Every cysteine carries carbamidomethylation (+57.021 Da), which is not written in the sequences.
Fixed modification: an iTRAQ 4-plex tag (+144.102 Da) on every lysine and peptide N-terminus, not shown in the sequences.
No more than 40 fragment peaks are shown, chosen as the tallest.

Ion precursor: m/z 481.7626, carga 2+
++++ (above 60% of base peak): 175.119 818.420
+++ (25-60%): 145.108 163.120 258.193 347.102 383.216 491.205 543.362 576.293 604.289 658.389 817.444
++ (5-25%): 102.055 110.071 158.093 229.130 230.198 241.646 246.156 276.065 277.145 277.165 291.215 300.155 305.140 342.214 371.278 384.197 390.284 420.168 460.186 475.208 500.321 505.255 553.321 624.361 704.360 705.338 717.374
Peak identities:
* 175.119 = y1
* 246.156 = y2
* 543.362 = y5
* 658.389 = y6
* 305.140 = b1
* 420.168 = b2
* 491.205 = b3
* 604.289 = b4
* 717.374 = b5
* 158.093 = y1-NH3
* 229.130 = y2-NH3
* 342.214 = y3-NH3
* 277.145 = a1
* 576.293 = a4
* 300.155 = int(DAL)
* 145.108 = cleaved tag
Peptide call: CDALLAR (prob. 99%)
Modified residues: only the fixed ones
Matched intensity: 47%
Cleavages seen: 6 of 6
Precursor neutral mass: 961.511 Da

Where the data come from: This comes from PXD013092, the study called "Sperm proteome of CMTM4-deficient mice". Sampled organism(s): Mus musculus. Recorded for this sample: material: sperm; itraq mix: Cmtm4 knockout and wild type. Protein digestion was performed with trypsin. MS/MS acquired on Q Exactive.